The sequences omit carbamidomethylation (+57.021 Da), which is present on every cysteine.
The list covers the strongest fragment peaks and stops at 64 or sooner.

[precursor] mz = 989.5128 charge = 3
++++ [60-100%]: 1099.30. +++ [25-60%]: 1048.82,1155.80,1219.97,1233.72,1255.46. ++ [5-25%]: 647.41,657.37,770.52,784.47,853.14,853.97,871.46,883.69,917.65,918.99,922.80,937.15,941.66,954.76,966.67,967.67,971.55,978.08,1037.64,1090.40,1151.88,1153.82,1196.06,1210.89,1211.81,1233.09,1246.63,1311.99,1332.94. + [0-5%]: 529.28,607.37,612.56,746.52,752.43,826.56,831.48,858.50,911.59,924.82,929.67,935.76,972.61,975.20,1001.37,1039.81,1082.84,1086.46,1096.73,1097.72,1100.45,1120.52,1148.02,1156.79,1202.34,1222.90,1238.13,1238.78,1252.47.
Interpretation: DTQLAQITLTDDSTGAIANPIHLSTAYK[Label:13C(6)15N(2)] (very high, 99%)
Modifications: a heavy SILAC label on K28
Matched intensity: 57%
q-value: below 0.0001
Protein match: homocysteine desulfhydrase (NWMN_0351, A0A0H3KEB2)
Protein positions: 3-30
Taxon: Staphylococcus aureus
Observed mass: 2965.517 Da
Order not shown by the fragments: D1-Q3, L9-T10, S13-N19, P20-K28
Identified fragments: y9 1037.64, y16++ 826.56, y17++ 883.69, y18++ 941.66, y20++ 1048.82, y21++ 1099.30, y22++ 1155.80, y23++ 1219.97, y24++ 1255.46, y25++ 1311.99, b5 529.28, b6 657.37, b7 770.52, b8 871.46, y23-H2O++ 1210.89, b9-H2O 966.67, b9-H2O iso1 967.67

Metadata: The sample is from Staphylococcus aureus subsp. aureus str. Newman. The digesting enzyme was trypsin. The method of fragmentation was CID. Expect fragment mass errors of up to 0.5 m/z.